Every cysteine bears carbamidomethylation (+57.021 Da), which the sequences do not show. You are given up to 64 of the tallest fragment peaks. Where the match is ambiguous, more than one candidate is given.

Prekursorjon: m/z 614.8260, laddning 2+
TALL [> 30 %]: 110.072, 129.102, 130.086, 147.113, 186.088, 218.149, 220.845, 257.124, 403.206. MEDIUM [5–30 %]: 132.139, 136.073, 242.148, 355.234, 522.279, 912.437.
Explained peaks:
110.07  imm. H
129.10  y1-H2O
130.09  y1-NH3
136.07  imm. Y
147.11  y1
186.09  b2
218.15  y2
242.15  internal-AVA
257.12  b3
522.28  y11++
912.44  b10
Assignment: ANAYGHGAVAVAK
Confidence: 90%
Calculated mass: 1227.6360 Da; Bonds covered: 5 of 12; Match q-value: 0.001; Protein's organism: Streptococcus pneumoniae; Observed mass: 1227.637 Da; Order not fixed by the main ion series: A1-N2, Y4-A10

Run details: The study's record names Streptococcus pneumoniae TIGR4 and Streptococcus pneumoniae D39. Recorded for this sample: strain: D39; genotype: wild type; material: cell lysate; extract: size-exclusion fractions 4-5, >10 kDa, SDS-PAGE band. Proteins were subjected to digestion with trypsin. Analysis was carried out on Q Exactive HF.